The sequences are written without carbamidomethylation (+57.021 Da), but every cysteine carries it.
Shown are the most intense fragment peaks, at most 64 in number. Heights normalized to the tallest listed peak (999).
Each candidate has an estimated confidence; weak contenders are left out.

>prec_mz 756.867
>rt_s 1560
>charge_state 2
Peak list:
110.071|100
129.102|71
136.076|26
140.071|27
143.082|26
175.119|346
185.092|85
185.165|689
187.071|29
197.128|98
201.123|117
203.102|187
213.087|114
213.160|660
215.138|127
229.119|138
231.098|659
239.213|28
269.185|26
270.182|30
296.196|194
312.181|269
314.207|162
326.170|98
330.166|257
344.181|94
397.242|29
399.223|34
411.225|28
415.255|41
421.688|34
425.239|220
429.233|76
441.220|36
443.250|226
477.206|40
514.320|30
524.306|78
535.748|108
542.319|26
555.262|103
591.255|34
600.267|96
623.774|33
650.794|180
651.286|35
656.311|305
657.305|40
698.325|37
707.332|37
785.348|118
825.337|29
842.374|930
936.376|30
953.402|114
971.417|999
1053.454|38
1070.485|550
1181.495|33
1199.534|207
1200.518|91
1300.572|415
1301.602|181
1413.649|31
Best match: VLTEVEGETNEHR
Reliability: 0.99
Chemical formula: C62H101N19O25; Monoisotopic mass: 1511.7216 Da; Matched intensity: 90%; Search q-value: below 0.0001; Taxon: Phaeocystis antarctica; Observed mass: 1511.719 Da; Residues the ladder does not order: none
Ions assigned: 110.07 imm H, 175.12 y1, 185.17 a2, 187.07 internal-EG, 197.13 internal-LT-H2O, 201.12 internal-EV-CO, 203.10 internal-TE-CO, 213.09 internal-TE-H2O, 213.16 b2, 215.14 internal-LT, 229.12 internal-EV, 231.10 internal-TE, 296.20 b3-H2O, 312.18 y2, 314.21 b3, 326.17 internal-LTE-H2O, 330.17 internal-TEV, 344.18 internal-LTE, 415.26 a4, 421.69 y7++, 425.24 b4-H2O, 441.22 y3, 443.25 b4, 477.21 y8-H2O++, 514.32 a5, 524.31 b5-H2O, 535.75 y9++, 542.32 b5, 555.26 y4, 600.27 y10++, 650.79 y11++, 656.31 y5, 698.33 y12-H2O++, 707.33 y12++, 785.35 y6, 842.37 y7, 953.40 y8-H2O, 971.42 y8, 1053.45 y9-NH3, 1070.49 y9, 1199.53 y10, 1300.57 y11, 1413.65 y12

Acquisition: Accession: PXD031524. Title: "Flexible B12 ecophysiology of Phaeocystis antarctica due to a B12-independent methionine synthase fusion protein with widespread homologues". Sample: Phaeocystis antarctica. The study examines how the Antarctic haptophyte Phaeocystis antarctica responds to a matrix of iron and vitamin B12 conditions, testing whether it requires B12. Cultures were analysed by label-free shotgun proteomics with proteogenomics, which detected a B12-independent methionine synthase fusion protein (MetE-fusion). Digestion of the proteins employed trypsin. The mass spectrometer used for acquisition was Q Exactive.